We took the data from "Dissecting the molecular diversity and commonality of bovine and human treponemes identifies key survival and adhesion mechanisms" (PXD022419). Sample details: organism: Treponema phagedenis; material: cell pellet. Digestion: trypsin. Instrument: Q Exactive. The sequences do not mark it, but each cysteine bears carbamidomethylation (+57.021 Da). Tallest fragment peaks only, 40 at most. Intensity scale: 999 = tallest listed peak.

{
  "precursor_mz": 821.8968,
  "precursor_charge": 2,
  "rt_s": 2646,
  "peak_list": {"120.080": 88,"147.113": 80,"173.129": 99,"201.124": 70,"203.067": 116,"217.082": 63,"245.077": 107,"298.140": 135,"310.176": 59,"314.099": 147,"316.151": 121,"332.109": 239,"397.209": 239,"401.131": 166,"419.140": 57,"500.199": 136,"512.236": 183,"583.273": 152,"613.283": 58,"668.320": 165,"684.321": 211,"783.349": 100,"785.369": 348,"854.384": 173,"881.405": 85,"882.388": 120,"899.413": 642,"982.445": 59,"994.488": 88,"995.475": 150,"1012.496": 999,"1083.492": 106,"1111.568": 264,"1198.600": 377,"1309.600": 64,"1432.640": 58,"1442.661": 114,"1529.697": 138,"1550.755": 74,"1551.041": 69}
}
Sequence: ISDESVLNTTADSYK
ID confidence: secure
Mods: none | Molecular formula: C69H111N17O29 | Calculated monoisotopic mass: 1641.7734 Da | Precursor mass error: +3.5 ppm | Intensity explained: 81% | Backbone bonds with an ion: 14 of 14 | Precursor neutral mass: 1641.779 Da | Stretches of unproven order: none
What each peak is:
- y1, 147.113
- a2, 173.129
- b2, 201.124
- int SD, 203.067
- int ES, 217.082
- int DE, 245.077
- b3-H2O, 298.140
- y2, 310.176
- int SDE-H2O, 314.099
- b3, 316.151
- int SDE, 332.109
- y3, 397.209
- int SDES, 419.140
- y4, 512.236
- y5, 583.273
- b6-H2O, 613.283
- y6, 684.321
- y7, 785.369
- y8-H2O, 881.405
- y8-NH3, 882.388
- y8, 899.413
- y9-H2O, 994.488
- y9-NH3, 995.475
- y9, 1012.496
- y10, 1111.568
- y11, 1198.600
- y13, 1442.661
- y14, 1529.697